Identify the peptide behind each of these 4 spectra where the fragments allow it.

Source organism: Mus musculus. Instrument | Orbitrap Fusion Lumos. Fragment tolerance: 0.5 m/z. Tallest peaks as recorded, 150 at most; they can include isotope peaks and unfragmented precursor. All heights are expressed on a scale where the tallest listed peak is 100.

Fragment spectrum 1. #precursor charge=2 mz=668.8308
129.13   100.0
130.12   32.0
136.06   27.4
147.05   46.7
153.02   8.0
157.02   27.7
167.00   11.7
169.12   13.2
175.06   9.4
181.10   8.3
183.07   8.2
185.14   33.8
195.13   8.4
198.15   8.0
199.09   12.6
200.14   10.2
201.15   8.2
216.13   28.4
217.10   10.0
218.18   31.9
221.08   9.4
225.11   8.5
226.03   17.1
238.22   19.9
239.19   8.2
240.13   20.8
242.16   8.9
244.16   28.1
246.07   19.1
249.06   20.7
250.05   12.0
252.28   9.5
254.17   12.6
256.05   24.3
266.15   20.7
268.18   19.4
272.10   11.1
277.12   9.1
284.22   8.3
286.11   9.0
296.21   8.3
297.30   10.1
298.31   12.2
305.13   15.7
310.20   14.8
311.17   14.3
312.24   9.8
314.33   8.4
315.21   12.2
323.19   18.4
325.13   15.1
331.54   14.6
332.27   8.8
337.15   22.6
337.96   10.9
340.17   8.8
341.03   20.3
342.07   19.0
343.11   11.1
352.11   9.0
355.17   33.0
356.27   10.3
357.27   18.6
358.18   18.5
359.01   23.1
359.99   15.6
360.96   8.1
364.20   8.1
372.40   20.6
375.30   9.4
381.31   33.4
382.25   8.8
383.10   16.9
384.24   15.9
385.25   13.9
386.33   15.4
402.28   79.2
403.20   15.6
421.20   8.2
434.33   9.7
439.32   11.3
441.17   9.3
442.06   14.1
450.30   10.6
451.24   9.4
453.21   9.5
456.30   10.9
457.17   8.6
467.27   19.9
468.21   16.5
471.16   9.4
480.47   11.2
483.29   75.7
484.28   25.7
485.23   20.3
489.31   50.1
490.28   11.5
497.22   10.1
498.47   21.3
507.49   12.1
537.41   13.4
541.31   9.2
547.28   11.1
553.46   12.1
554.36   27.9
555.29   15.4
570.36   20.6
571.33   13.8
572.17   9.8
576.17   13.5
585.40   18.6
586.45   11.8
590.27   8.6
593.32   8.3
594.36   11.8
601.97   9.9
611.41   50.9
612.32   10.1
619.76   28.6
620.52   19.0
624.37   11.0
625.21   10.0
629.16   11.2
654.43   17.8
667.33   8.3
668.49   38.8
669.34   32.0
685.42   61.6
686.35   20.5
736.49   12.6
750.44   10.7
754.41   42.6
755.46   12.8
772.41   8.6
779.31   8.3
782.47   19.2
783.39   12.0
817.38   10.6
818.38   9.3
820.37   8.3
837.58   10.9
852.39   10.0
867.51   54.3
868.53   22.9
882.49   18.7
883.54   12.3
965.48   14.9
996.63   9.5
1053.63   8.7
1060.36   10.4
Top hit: NEKLS(ph)PVSPSAK
ID confidence: 0.99
Order taken from the database: N1-E2, P6-V7
Fragment ions: 147.05 is y1 +K; 218.18 is y2 +A; 305.13 is y3 +S; 402.28 is y4 +P; 489.31 is y5 +S; 685.42 is y7 +PV; 852.39 is y8 +S(ph); 965.48 is y9 +L; 483.29 is y9++; 244.16 is b2 +NE; 129.13 is y1-H2O; 754.41 is y8-H3PO4; 867.51 is y9-H3PO4; 355.17 is b3-NH3; 467.27 is b4-H2O; 554.36 is b5-H3PO4; 750.44 is b7-H3PO4; 216.13 is a2; 356.27 is b3-NH3 isotope; 403.20 is y4 isotope; 490.28 is y5 isotope; 686.35 is y7 isotope; 755.46 is y8-H3PO4 isotope; 868.53 is y9-H3PO4 isotope

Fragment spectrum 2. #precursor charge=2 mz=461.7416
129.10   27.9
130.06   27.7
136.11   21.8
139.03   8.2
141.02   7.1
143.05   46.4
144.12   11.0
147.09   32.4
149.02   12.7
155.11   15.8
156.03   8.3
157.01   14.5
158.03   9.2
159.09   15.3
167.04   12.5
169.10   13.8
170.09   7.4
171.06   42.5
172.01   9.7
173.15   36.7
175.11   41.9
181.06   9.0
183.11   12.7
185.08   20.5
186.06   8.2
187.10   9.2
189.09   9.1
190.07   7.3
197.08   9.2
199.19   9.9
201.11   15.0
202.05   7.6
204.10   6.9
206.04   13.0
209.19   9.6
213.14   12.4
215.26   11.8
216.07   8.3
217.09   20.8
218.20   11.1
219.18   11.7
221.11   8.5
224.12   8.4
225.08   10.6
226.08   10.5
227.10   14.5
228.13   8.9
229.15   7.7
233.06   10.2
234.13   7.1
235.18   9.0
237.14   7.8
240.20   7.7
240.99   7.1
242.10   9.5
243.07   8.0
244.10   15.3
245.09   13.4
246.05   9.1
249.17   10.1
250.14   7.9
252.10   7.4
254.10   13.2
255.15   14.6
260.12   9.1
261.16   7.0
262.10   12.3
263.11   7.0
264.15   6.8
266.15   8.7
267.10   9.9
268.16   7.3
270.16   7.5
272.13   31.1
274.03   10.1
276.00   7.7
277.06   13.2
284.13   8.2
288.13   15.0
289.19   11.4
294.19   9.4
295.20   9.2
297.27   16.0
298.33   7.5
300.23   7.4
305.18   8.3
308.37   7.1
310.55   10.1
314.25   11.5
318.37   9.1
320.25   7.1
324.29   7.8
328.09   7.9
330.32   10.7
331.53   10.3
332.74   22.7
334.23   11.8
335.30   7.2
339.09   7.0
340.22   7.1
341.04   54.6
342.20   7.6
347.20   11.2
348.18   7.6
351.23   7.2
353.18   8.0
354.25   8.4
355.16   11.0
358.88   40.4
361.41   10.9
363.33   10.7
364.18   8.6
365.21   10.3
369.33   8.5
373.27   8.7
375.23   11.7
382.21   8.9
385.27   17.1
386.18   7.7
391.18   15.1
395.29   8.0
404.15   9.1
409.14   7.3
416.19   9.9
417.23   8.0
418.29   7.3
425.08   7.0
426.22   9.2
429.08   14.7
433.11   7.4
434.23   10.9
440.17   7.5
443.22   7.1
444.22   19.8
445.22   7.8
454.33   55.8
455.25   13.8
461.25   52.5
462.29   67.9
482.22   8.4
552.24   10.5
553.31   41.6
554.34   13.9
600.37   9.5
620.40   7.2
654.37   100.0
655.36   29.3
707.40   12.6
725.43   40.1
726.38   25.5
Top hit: LGS(ph)ILSPR
ID confidence: 0.60
Next best: LGSILS(ph)PR (prob. 0.40)
Fragment ions (best match): 175.11 is y1 +R; 272.13 is y2 +P; 358.88 is y3 +S; 171.06 is b2 +LG; 654.37 is y6-H3PO4; 240.20 is b3-H3PO4; 353.18 is b4-H3PO4; 433.11 is b4-H2O; 553.31 is b6-H3PO4; 143.05 is a2; 554.34 is b6-H3PO4 isotope; 655.36 is y6-H3PO4 isotope

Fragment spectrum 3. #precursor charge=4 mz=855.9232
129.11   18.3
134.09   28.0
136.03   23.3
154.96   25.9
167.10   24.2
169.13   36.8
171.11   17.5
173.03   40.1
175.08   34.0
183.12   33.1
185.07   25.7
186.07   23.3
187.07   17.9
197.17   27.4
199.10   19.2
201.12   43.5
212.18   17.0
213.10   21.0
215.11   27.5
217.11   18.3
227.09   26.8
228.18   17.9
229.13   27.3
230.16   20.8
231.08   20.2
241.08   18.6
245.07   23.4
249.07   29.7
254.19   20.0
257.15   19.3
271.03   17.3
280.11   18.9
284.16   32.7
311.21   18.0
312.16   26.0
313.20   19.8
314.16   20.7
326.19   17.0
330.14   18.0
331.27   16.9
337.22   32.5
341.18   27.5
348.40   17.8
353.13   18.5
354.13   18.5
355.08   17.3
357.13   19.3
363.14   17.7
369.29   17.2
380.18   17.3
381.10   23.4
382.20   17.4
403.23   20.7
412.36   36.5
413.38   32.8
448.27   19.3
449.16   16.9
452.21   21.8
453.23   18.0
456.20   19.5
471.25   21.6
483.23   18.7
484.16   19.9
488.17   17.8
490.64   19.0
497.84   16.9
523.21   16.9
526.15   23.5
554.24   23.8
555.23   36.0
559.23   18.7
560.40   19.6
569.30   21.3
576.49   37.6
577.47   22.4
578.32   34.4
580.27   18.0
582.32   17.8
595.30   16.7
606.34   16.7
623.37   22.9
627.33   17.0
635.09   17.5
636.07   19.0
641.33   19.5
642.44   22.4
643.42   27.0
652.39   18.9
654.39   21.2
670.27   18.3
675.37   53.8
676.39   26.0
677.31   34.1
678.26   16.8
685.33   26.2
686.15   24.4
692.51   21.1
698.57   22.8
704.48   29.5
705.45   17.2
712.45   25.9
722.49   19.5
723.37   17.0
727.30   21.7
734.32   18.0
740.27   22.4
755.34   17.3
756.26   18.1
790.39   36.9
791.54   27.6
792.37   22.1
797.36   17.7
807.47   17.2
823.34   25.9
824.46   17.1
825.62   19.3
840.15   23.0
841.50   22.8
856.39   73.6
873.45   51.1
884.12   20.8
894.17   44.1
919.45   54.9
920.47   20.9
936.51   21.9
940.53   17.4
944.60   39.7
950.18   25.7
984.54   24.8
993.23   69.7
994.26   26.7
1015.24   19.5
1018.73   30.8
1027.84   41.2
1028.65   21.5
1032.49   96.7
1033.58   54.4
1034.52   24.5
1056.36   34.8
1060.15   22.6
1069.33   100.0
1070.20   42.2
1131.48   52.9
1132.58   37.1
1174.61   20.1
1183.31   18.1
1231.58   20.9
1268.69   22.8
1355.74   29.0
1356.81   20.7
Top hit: VTQGPVSATVEVTS(ph)PTGFVQSHVLEDVSQSVR
ID confidence: 0.70
Next best: VTQGPVS(ph)ATVEVTSPTGFVQSHVLEDVSQSVR (prob. 0.10); VTQGPVSATVEVT(ph)SPTGFVQSHVLEDVSQSVR (prob. 0.10); VTQGPVSAT(ph)VEVTSPTGFVQSHVLEDVSQSVR (prob. 0.05)
Fragment ions (best match): 175.08 is y1 +R; 576.49 is y5; 675.37 is y6 +V; 790.39 is y7 +D; 919.45 is y8 +E; 1032.49 is y9 +L; 1131.48 is y10 +V; 1268.69 is y11 +H; 1355.74 is y12 +S; 894.17 is y16++; 944.60 is y17++ +T; 993.23 is y18++ +P; 201.12 is b2 +VT; 483.23 is b5 +QGP; 582.32 is b6 +V; 841.50 is b9 +SAT; 940.53 is b10 +V; 257.15 is y2-NH3; 559.23 is y5-NH3; 183.12 is b2-H2O; 311.21 is b3-H2O; 312.16 is b3-NH3; 797.36 is b17-H3PO4++; 173.03 is a2; 676.39 is y6 isotope; 1132.58 is y10 isotope; 1356.81 is y12 isotope

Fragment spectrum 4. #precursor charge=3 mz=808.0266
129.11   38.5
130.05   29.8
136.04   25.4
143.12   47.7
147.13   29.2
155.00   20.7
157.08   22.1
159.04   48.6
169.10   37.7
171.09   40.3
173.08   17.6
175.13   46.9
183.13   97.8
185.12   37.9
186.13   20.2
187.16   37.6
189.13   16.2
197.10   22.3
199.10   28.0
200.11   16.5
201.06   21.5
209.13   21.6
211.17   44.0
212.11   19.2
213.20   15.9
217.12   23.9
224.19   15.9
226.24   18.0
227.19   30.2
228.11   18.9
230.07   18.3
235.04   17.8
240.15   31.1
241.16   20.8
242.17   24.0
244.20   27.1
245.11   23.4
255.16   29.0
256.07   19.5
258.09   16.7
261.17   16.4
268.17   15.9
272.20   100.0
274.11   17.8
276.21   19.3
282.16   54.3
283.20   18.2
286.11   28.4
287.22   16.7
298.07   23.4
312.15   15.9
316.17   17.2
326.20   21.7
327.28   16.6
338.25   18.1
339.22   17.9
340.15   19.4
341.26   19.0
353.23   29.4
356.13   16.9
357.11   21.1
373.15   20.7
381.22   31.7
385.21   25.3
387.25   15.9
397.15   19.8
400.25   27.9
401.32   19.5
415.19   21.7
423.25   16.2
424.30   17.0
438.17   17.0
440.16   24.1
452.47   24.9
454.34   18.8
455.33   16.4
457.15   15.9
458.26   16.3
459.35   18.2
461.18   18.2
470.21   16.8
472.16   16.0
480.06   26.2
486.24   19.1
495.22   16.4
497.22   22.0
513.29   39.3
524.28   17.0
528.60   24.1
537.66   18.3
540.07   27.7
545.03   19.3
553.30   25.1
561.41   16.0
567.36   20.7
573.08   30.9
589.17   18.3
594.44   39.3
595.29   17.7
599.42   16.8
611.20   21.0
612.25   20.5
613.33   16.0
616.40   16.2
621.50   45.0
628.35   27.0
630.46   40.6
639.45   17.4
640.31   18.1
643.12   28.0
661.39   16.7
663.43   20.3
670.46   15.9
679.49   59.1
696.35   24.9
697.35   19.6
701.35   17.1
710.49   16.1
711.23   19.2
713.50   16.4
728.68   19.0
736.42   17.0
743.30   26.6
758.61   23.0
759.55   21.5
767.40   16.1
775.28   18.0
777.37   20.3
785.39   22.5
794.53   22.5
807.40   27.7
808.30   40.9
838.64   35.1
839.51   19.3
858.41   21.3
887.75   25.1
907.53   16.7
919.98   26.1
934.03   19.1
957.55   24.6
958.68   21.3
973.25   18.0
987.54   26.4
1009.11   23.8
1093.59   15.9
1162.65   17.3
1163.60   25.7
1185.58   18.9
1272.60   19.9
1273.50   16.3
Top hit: AVPIAVADEGESES(ph)EDDDLKPR
ID confidence: 0.70
Next best: AVPIAVADEGES(ph)ESEDDDLKPR (prob. 0.30)
Fragment ions (best match): 175.13 is y1 +R; 272.20 is y2 +P; 400.25 is y3 +K; 513.29 is y4 +L; 628.35 is y5 +D; 743.30 is y6 +D; 858.41 is y7 +D; 987.54 is y8 +E; 171.09 is b2 +AV; 268.17 is b3 +P; 381.22 is b4 +I; 157.08 is y1-H2O; 255.16 is y2-NH3; 143.12 is a2; 240.15 is a3